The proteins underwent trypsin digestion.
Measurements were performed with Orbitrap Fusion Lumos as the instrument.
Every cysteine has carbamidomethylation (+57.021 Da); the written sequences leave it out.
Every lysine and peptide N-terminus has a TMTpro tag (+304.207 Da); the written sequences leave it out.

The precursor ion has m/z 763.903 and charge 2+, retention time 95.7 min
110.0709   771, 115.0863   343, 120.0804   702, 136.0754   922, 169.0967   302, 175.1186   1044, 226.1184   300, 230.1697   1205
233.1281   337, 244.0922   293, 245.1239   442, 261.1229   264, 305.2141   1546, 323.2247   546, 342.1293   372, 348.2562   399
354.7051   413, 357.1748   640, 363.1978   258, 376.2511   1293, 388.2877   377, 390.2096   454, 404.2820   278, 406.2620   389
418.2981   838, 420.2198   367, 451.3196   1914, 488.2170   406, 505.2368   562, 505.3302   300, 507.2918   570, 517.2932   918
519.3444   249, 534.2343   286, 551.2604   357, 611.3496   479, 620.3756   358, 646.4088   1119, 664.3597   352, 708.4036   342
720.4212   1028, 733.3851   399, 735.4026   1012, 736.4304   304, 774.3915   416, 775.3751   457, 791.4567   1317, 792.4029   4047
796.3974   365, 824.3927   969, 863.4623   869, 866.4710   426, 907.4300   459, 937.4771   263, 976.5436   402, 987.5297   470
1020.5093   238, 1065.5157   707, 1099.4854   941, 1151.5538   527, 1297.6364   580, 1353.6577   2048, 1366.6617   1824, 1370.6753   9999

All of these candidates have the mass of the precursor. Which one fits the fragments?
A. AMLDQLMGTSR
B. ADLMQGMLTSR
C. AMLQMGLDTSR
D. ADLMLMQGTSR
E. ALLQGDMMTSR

Best fit: A
In terms of matched b and y ions, the counts are 14 for A, 7 for B, 8 for C, 7 for D and 4 for E.

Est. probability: 99%
Matched peaks:
  175.1186 y1
  245.1239 y2-NH3
  305.2141 tag ion
  348.2562 a1
  357.1748 int(LDQ)
  363.1978 y3
  376.2511 b1
  420.2198 y4
  488.2170 int(MLDQ)
  507.2918 b2
  534.2343 y5-NH3
  551.2604 y5
  620.3756 b3
  735.4026 b4
  774.3915 y7-H2O
  775.3751 y7-NH3
  792.4029 y7
  863.4623 b5
  907.4300 y8
  976.5436 b6
  1020.5093 y9
  1151.5538 y10